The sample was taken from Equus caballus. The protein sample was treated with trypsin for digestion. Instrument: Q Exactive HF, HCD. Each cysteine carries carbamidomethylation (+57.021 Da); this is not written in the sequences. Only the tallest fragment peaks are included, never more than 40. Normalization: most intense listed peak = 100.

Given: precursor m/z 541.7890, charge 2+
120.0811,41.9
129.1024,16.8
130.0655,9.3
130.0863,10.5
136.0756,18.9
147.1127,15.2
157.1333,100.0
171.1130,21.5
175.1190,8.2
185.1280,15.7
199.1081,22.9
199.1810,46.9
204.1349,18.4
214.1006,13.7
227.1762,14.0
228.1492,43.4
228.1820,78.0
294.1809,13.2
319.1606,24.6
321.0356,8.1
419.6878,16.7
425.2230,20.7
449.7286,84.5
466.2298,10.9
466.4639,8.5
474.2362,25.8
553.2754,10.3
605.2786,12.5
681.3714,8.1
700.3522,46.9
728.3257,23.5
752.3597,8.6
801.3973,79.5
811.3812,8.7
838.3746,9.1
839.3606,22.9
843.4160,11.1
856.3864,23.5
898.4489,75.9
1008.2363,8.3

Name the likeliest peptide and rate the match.
AIPTFQMFK
Certainty: high

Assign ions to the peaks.
  120.0811 Imm-F
  129.1024 y1-18
  130.0863 y1-17
  147.1127 y1
  157.1333 a2
  171.1130 int(PT-28)
  185.1280 b2
  199.1081 int(PT)
  294.1809 y2
  425.2230 y3
  449.7286 y7(2+)
  474.2362 int(PTFQ)
  553.2754 y4
  605.2786 int(PTFQM)
  700.3522 y5
  801.3973 y6
  898.4489 y7

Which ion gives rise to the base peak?
Assignment for m/z 157.1333: a2, i.e. the first 2 residues (AI), charge 1+, minus CO.

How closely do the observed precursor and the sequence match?
The theoretical m/z is 541.7888, which gives an error of +0.4 ppm.